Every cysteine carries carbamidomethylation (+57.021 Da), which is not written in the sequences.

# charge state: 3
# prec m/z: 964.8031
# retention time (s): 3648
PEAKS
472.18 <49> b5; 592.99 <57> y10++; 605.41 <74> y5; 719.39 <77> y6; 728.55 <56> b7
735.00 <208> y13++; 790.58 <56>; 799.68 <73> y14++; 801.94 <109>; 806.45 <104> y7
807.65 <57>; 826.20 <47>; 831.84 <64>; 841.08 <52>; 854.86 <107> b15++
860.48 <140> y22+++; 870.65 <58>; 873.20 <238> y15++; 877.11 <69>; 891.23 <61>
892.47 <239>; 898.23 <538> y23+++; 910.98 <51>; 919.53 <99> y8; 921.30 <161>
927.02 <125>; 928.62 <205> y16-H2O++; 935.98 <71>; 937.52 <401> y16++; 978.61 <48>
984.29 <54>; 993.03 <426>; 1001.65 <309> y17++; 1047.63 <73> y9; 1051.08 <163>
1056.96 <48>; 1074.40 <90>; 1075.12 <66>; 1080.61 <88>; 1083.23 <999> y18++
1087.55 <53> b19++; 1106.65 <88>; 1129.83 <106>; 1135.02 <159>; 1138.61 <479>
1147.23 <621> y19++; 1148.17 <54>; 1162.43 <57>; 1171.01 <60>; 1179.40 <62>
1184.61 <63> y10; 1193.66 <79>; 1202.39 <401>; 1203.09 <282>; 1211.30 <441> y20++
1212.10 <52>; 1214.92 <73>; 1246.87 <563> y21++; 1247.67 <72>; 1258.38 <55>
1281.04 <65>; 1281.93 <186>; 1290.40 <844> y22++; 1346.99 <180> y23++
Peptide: SLLSAQQYQEM(+15.99)EGNLHQLSNPLGYR
Reliability: 99%
Modifications: oxidation on M11 | Calculated monoisotopic mass: 2891.3872 Da | Error: +0.1 ppm | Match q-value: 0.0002 | Observed mass: 2891.387 Da | Order taken from the database: S1-L2, G13-L15, P21-R25

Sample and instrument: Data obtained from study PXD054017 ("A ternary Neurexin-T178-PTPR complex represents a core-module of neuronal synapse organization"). Organisms in this study: Mus musculus and Rattus norvegicus. Recorded for this sample: material: brain membrane fraction; treatment: affinity purification with anti-NRX1A; method: Orbitrap Elite, CID top10. For digestion, trypsin was used. Fragmented using CID. Fragment m/z values are accurate only to about 0.5.